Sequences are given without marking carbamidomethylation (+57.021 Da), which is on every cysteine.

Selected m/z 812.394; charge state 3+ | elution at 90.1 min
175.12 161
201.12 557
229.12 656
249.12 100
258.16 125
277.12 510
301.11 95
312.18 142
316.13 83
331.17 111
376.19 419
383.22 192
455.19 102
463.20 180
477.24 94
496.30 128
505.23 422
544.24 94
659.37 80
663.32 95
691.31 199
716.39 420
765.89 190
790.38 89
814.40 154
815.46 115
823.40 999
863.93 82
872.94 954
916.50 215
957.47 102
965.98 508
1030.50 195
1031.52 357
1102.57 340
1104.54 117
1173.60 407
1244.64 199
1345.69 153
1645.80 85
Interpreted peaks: y16^2 823.40 | y17^2 872.94 | b2 229.12 | a2 201.12 | internal FE 277.12 | y18^2 965.98 | b4 505.23 | y6 716.39 | b3 376.19 | y11 1173.60 | y9 1031.52 | y10 1102.57 | y8 916.50 | y12 1244.64 | b5 691.31 | y19^2 1030.50 | y3 383.22 | y15^2 765.89 | internal FEW 463.20 | y1 175.12 | y16-H2O^2 814.40 | y13 1345.69 | y2 312.18 | y4 496.30 | y7 815.46 | y18-NH3^2 957.47 | internal FE-CO 249.12 | internal DGQ 301.11 | a5 663.32 | a4 477.24 | b6 790.38 | y16 1645.80 | internal EW 316.13 | y17-H2O^2 863.93 | y5 659.37
Possible peptides:
* DLFEWVDGQTAAADTVGYLAHR | 99%
Chemical formula: C109H159N29O35; Share of listed intensity explained: 95%; Backbone bonds with an ion: 19 of 21; From protein: Uncharacterized protein (WBGene00113968, A0A2A6BKQ8); Species: Pristionchus pacificus

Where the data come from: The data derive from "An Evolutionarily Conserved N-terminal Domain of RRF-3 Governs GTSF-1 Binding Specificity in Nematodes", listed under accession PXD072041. Organisms in this study: Caenorhabditis briggsae and Pristionchus pacificus. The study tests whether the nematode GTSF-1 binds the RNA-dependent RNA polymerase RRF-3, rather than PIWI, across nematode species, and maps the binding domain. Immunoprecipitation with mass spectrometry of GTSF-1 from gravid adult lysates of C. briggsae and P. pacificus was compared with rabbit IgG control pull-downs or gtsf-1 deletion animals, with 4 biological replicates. Experimental condition: material: whole animals (gravid adults); genotype: wild type; treatment: IgG control (rabbit IgG); time: adult; extract: immunoprecipitation. Enzyme used for proteolysis: trypsin. Fragment spectra were generated by HCD and measured on Q Exactive Plus.